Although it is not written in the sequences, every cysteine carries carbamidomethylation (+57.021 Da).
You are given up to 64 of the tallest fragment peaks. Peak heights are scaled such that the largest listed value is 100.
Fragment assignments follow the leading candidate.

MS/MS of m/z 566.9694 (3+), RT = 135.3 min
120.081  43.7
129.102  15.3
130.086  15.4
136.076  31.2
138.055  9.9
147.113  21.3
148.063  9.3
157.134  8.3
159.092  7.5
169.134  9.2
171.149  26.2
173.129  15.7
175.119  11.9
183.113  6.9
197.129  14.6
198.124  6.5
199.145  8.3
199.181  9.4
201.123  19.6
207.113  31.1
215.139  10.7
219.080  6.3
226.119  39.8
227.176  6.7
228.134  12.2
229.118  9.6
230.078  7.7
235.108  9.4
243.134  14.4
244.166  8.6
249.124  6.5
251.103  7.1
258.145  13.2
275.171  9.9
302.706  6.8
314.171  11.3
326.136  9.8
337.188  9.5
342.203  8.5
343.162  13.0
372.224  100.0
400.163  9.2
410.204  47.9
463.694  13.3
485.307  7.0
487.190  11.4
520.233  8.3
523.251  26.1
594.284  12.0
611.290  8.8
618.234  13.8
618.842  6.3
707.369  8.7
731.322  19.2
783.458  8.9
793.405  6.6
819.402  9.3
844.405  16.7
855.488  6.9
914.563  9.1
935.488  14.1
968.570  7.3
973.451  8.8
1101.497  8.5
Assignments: 120.08 (immonium F), 129.10 (y1-H2O), 130.09 (y1-NH3), 147.11 (y1), 173.13 (a2), 183.11 (b2-H2O), 201.12 (b2), 258.15 (y2-NH3), 275.17 (y2), 372.22 (y3), 400.16 (internal DFH), 485.31 (y4), 487.19 (internal SDFH), 618.84 (y10^2+), 731.32 (b6), 793.41 (y13^2+), 844.41 (b7), 855.49 (y7), 968.57 (y8)
ID: LSDFHMLLEQIPQK
P(correct): 0.99
Mods: none | Elemental formula: C77H123N19O22S | Mass error: +3.1 ppm | Share of listed intensity explained: 38% | From protein: 26S proteasome non-ATPase regulatory subunit 8 (rpn-12, Q23449) | Location: 106-119 | Protein's organism: Caenorhabditis elegans | Measured neutral mass: 1697.886 Da

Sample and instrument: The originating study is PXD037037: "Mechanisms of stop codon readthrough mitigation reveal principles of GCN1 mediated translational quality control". Organisms in this study: Caenorhabditis elegans and Homo sapiens. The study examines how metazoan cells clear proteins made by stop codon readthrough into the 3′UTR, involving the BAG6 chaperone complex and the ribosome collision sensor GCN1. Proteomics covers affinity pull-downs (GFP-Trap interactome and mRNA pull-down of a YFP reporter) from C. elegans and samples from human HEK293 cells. Proteins were digested with trypsin. How were the spectra acquired? On Q Exactive HF, using HCD.